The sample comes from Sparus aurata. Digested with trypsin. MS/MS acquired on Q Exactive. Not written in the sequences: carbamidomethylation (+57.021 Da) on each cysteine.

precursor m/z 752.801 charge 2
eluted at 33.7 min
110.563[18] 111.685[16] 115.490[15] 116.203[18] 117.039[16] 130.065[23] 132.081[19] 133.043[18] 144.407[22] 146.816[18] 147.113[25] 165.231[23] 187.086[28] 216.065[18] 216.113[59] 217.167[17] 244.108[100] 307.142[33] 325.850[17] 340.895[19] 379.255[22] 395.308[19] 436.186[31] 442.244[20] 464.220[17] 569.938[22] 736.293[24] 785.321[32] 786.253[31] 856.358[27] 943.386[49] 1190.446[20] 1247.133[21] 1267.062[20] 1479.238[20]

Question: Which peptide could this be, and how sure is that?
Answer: GWASCSASNNYCK
Conf.: secure
Next best: none

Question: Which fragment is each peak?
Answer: 133.043 -> immonium C(cam); 147.113 -> y1; 216.113 -> a2; 244.108 -> b2; 307.142 -> y2; 785.321 -> y6; 856.358 -> y7; 943.386 -> y8; 1190.446 -> y10

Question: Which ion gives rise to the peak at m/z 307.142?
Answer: The annotation at m/z 307.142 is y2, which stands for the last 2 residues (CK), charge 1+.

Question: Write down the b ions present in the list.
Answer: b2.

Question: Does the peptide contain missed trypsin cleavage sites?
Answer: The peptide contains none.

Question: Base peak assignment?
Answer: The peak at m/z 244.108 comes from b2, that is, the first 2 residues (GW), charge 1+.